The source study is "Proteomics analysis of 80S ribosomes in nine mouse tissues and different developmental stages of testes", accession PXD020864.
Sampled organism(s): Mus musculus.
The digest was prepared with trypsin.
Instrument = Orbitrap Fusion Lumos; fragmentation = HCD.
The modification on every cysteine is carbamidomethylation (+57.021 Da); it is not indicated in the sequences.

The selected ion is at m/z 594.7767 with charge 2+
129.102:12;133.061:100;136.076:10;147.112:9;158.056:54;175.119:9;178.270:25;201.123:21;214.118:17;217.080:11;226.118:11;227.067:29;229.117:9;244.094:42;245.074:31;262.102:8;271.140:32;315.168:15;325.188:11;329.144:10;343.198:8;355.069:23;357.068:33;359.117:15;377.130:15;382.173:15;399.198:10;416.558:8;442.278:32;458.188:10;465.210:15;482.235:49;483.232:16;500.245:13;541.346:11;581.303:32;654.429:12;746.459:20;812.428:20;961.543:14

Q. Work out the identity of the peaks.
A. y1 = 133.061; y2 = 262.102; y3 = 377.130; b1 = 158.056; b2 = 271.140; b3 = 399.198; b4 = 500.245; b7 = 812.428; y2-H2O = 244.094; y2-NH3 = 245.074; y3-H2O = 359.117; y4-H2O = 458.188; b3-NH3 = 382.173; b4-H2O = 482.235; b5-H2O = 581.303; TV internal = 201.123; VN internal = 214.118; TVN internal = 315.168; LQT-H2O internal = 325.188; NVD internal = 329.144; LQT internal = 343.198

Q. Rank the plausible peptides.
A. [+43.0058]-NLQTVNVDEN [90%]

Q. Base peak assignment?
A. That's y1 at m/z 133.061, in other words the last residue (N), charge 1+.

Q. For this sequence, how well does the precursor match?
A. The error is -2.5 ppm relative to the theoretical m/z of 594.7782.